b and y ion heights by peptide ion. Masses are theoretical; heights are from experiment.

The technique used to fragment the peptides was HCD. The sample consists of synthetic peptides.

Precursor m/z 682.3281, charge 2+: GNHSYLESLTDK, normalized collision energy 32
147.1128 ... 640 = y1, 172.0717 ... 76 = b2, 262.1397 ... 749 = y2, 309.1306 ... 662 = b3, 363.1874 ... 803 = y3, 396.1626 ... 434 = b4, 444.6960 ... 22 = b8^2, 476.2715 ... 195 = y4, 501.2380 ... 43 = b9^2, 551.7618 ... 22 = b10^2,
559.2260 ... 174 = b5, 563.3035 ... 532 = y5, 596.7958 ... 999 = y10^2, 609.2753 ... 87 = b11^2, 653.8173 ... 76 = y11^2, 672.3100 ... 185 = b6, 692.3461 ... 315 = y6, 801.3526 ... 185 = b7, 805.4302 ... 413 = y7, 888.3846 ... 141 = b8,
968.4935 ... 608 = y8, 1001.4687 ... 54 = b9, 1055.5255 ... 934 = y9, 1102.5164 ... 54 = b10, 1192.5845 ... 76 = y10, 1217.5433 ... 43 = b11

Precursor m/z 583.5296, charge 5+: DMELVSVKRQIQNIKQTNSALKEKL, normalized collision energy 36
132.1019 ... 826 = y1, 247.0747 ... 999 = b2, 260.1969 ... 706 = y2, 376.1173 ... 693 = b3, 389.2395 ... 266 = y3, 517.3344 ... 493 = y4, 566.3220 ... 226 = y10^2, 650.3581 ... 120 = b11^2, 671.3919 ... 226 = y17^3, 701.4556 ... 146 = y6,
776.1237 ... 853 = y20^3, 788.4876 ... 320 = y7, 809.1465 ... 506 = y21^3, 1003.5782 ... 253 = y9

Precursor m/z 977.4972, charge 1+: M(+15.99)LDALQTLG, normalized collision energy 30
189.1234 ... 40 = y2, 261.1267 ... 310 = b2, 290.1711 ... 20 = y3, 376.1537 ... 480 = b3, 418.2296 ... 50 = y4, 447.1908 ... 999 = b4, 531.3137 ... 30 = y5, 560.2748 ... 370 = b5, 688.3334 ... 90 = b6, 789.3811 ... 100 = b7

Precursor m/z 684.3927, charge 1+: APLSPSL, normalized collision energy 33
132.1019 ... 10 = y1, 169.0972 ... 320 = b2, 219.1339 ... 180 = y2, 282.1812 ... 190 = b3, 316.1867 ... 999 = y3, 369.2133 ... 579 = b4, 403.2187 ... 410 = y4, 466.2660 ... 40 = b5, 553.2980 ... 100 = b6, 613.3555 ... 150 = y6

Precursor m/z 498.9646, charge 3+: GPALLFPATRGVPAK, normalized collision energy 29
147.1128 ... 110 = y1, 155.0815 ... 400 = b2, 218.1499 ... 20 = y2, 226.1186 ... 470 = b3, 315.2027 ... 190 = y3, 339.2027 ... 140 = b4, 448.7693 ... 999 = y9^2, 452.2867 ... 40 = b5, 522.3035 ... 769 = y10^2, 578.8455 ... 360 = y11^2,
635.3875 ... 280 = y12^2, 670.9061 ... 230 = y13^2, 728.4413 ... 20 = y7, 799.4785 ... 70 = y8, 896.5312 ... 659 = y9, 1043.5996 ... 110 = y10, 1156.6837 ... 20 = y11

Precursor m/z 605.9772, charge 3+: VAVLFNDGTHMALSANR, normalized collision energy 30
171.1128 ... 639 = b2, 175.1190 ... 90 = y1, 270.1812 ... 320 = b3, 289.1619 ... 20 = y2, 360.1990 ... 50 = y3, 383.2653 ... 30 = b4, 447.2310 ... 200 = y4, 450.2294 ... 150 = y8^2, 500.7533 ... 20 = y9^2, 529.2640 ... 180 = y10^2,
560.3151 ... 130 = y5, 586.7775 ... 130 = y11^2, 631.3522 ... 280 = y6, 643.7990 ... 380 = y12^2, 717.3331 ... 999 = y13^2, 762.3927 ... 330 = y7, 773.8752 ... 659 = y14^2, 823.4094 ... 320 = y15^2, 858.9279 ... 120 = y16^2, 899.4516 ... 210 = y8,
1000.4993 ... 50 = y9, 1057.5208 ... 150 = y10, 1172.5477 ... 90 = y11, 1286.5906 ... 90 = y12

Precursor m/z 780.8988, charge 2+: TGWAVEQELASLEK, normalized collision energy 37
147.1128 ... 180 = y1, 159.0764 ... 180 = b2, 276.1554 ... 240 = y2, 345.1557 ... 999 = b3, 389.2395 ... 200 = y3, 416.1928 ... 919 = b4, 476.2715 ... 689 = y4, 515.2612 ... 110 = b5, 547.3086 ... 509 = y5, 644.3038 ... 30 = b6,
660.3926 ... 330 = y6, 789.4352 ... 210 = y7, 917.4938 ... 190 = y8, 1014.4891 ... 10 = b9, 1046.5364 ... 450 = y9, 1145.6049 ... 300 = y10, 1216.6420 ... 250 = y11

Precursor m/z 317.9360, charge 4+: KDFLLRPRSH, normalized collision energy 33
156.0768 ... 250 = y1, 243.1088 ... 70 = y2, 244.1292 ... 20 = b2, 248.6350 ... 80 = y4^2, 255.8208 ... 20 = y6^3, 293.5155 ... 60 = y7^3, 326.6855 ... 80 = y5^2, 342.5383 ... 70 = y8^3, 342.8784 ... 40 = b8^3, 380.8806 ... 20 = y9^3,
383.2275 ... 699 = y6^2, 391.1976 ... 30 = b3, 435.7634 ... 20 = b7^2, 439.7696 ... 999 = y7^2, 496.2627 ... 250 = y4, 513.3038 ... 140 = y8^2, 513.8140 ... 80 = b8^2

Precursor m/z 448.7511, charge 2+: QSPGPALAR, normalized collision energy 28
175.1190 ... 40 = y1, 216.0979 ... 140 = b2, 246.1561 ... 60 = y2, 264.1686 ... 170 = y5^2, 292.6794 ... 10 = y6^2, 341.2057 ... 999 = y7^2, 359.2401 ... 50 = y3, 384.7218 ... 40 = y8^2, 430.2773 ... 30 = y4, 527.3300 ... 160 = y5,
584.3515 ... 170 = y6, 681.4042 ... 639 = y7, 768.4363 ... 20 = y8

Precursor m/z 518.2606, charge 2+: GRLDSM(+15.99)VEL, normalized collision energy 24
132.1019 ... 230 = y1, 261.1445 ... 150 = y2, 338.6578 ... 230 = b6^2, 360.2129 ... 30 = y3, 388.1920 ... 350 = b7^2, 442.2408 ... 50 = b4, 452.7133 ... 410 = b8^2, 529.2729 ... 30 = b5, 676.3083 ... 659 = b6, 775.3767 ... 999 = b7,
904.4193 ... 559 = b8

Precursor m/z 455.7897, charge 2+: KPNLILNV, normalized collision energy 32
118.0863 ... 420 = y1, 226.1550 ... 90 = b2, 232.1292 ... 180 = y2, 283.6867 ... 30 = b5^2, 340.1979 ... 20 = b3, 453.2820 ... 320 = b4, 566.3661 ... 999 = b5, 679.4501 ... 420 = b6, 793.4930 ... 210 = b7

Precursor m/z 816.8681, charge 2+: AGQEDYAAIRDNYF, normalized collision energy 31
129.0659 ... 210 = b2, 166.0863 ... 90 = y1, 257.1244 ... 460 = b3, 329.1496 ... 190 = y2, 386.1670 ... 240 = b4, 501.1940 ... 200 = b5, 595.7755 ... 20 = b11^2, 652.7969 ... 40 = b12^2, 664.2573 ... 100 = b6, 714.3206 ... 719 = y5,
734.3286 ... 50 = b13^2, 735.2944 ... 110 = b7, 806.3315 ... 90 = b8, 827.4046 ... 490 = y6, 898.4418 ... 889 = y7, 919.4156 ... 70 = b9, 969.4789 ... 999 = y8, 1075.5167 ... 70 = b10, 1132.5422 ... 629 = y9, 1190.5437 ... 50 = b11,
1247.5691 ... 589 = y10, 1304.5865 ... 160 = b12, 1376.6117 ... 460 = y11, 1467.6499 ... 20 = b13

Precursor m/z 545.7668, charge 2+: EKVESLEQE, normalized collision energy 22
148.0604 ... 979 = y1, 258.1448 ... 90 = b2, 276.1190 ... 999 = y2, 357.2133 ... 250 = b3, 405.1616 ... 400 = y3, 408.2109 ... 140 = b7^2, 472.2402 ... 320 = b8^2, 486.2558 ... 559 = b4, 518.2457 ... 170 = y4, 573.2878 ... 140 = b5,
605.2777 ... 500 = y5, 686.3719 ... 470 = b6, 734.3203 ... 130 = y6, 815.4146 ... 989 = b7, 833.3887 ... 220 = y7, 943.4731 ... 579 = b8

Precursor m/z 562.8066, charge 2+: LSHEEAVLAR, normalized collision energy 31
175.1190 ... 50 = y1, 201.1234 ... 20 = b2, 246.1561 ... 20 = y2, 338.1823 ... 110 = b3, 359.2401 ... 40 = y3, 458.3085 ... 50 = y4, 462.7485 ... 999 = y8^2, 467.2249 ... 50 = b4, 506.2645 ... 380 = y9^2, 529.3456 ... 130 = y5,
596.2675 ... 30 = b5, 658.3882 ... 300 = y6, 667.3046 ... 30 = b6, 766.3730 ... 30 = b7, 787.4308 ... 480 = y7, 924.4897 ... 70 = y8, 1011.5218 ... 30 = y9